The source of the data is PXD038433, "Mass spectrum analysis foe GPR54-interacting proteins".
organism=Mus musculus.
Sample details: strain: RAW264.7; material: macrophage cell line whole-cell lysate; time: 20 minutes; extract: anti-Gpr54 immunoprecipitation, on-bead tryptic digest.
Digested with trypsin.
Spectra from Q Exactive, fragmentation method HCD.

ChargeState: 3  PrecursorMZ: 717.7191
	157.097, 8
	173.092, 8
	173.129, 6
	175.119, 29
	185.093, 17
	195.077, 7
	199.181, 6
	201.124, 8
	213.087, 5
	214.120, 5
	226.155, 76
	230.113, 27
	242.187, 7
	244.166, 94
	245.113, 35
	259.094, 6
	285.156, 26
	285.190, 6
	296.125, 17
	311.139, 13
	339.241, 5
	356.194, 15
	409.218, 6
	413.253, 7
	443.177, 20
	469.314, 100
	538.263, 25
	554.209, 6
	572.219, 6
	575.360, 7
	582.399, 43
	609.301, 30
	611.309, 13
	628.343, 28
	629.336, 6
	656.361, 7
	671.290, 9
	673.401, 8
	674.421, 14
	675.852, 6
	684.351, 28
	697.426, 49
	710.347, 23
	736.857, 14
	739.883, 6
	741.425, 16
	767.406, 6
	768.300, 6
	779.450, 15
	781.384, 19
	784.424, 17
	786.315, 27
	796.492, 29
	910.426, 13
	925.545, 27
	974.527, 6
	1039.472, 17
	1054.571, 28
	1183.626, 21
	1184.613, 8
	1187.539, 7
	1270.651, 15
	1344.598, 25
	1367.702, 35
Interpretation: (carb)-LKNGLSQPSEEEVDIPKPK
Estimated probability: 80%
Alternatives: anything else 20%
Peak identities: 157.097 b1+; 173.129 internal-LS-CO; 185.093 internal-PS; 201.124 internal-LS; 226.155 y2-H2O+; 244.166 y2+; 259.094 internal-EE; 285.156 internal-NGL; 285.190 b2+; 339.241 internal-IPK; 413.253 internal-KNGL; 443.177 internal-PSEE; 469.314 y4+; 572.219 internal-PSEEE; 582.399 y5+; 656.361 b6+; 671.290 internal-PSEEEV; 675.852 y12-NH3++; 684.351 y12++; 697.426 y6+; 739.883 y13-NH3++; 767.406 b7-NH3+; 784.424 b7+; 796.492 y7+; 925.545 y8+; 1054.571 y9+; 1183.626 y10+; 1270.651 y11+; 1367.702 y12+